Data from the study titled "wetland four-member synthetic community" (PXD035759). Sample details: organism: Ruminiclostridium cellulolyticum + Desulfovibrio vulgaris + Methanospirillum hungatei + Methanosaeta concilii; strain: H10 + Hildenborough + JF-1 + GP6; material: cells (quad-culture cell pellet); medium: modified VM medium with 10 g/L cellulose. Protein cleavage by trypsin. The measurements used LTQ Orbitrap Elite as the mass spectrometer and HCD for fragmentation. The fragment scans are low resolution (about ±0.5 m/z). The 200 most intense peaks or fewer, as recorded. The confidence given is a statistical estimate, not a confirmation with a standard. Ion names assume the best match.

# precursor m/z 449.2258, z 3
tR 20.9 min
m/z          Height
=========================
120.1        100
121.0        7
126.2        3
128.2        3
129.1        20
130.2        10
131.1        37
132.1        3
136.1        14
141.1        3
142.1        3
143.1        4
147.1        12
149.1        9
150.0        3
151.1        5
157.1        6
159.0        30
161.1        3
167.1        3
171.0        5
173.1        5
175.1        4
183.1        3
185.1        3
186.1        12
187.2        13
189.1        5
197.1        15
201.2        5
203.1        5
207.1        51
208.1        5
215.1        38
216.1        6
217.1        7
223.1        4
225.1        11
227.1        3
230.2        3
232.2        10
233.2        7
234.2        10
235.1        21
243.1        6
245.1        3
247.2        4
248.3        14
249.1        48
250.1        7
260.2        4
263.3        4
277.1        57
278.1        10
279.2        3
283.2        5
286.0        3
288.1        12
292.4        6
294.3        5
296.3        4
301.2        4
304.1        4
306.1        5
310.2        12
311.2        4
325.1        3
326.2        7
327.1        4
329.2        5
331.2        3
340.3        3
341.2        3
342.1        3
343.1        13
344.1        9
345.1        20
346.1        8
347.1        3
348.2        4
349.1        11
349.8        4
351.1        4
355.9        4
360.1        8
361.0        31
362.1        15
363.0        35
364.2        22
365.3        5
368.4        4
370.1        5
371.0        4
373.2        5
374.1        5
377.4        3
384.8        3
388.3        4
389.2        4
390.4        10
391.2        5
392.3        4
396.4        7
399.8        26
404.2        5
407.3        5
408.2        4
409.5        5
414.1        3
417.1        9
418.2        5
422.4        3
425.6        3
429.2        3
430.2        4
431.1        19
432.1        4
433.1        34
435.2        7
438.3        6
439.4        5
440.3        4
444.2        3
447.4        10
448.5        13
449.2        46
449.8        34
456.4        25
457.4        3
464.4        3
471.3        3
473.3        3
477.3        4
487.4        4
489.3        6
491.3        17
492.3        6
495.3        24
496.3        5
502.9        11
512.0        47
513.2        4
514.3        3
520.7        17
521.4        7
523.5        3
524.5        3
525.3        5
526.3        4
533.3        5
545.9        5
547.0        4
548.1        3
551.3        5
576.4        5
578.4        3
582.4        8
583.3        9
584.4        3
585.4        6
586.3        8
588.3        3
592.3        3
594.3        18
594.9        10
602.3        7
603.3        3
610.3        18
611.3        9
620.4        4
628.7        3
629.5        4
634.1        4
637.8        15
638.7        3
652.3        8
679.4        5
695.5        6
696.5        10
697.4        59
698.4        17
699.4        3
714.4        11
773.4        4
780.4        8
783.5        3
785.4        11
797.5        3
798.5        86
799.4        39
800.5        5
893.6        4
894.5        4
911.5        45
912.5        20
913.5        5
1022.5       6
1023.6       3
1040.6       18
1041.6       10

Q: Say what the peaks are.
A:
ion	m/z
y1	147.1
y2	310.2
y3	438.3
y4	495.3
y4^2	248.3
y5	610.3
y6	697.4
y6^2	349.1
y7	798.5
y7^2	399.8
y8	911.5
y8^2	456.4
y9	1040.6
y9^2	520.7
y10^2	594.3
y11^2	637.8
b2	159.0
b4	435.2
y1-18	129.1
a2	131.1
immonium F	120.1
immonium Y	136.1
y4 13C	496.3
y5 13C	611.3
y6 13C	698.4
y7 13C	799.4
y8 13C	912.5
y9 13C	1041.6

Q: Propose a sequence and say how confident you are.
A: ASFEITSDGKYK
Confidence: 0.99

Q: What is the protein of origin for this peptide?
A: Glucanase (Ccel_0732, B8I7V4, Ruminiclostridium cellulolyticum), residues 59 to 70.

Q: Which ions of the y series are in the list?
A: y1, y2, y3, y4, y5, y6, y7, y8, y9, y10 and y11.

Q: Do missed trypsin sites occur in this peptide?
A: missed=1; after K10.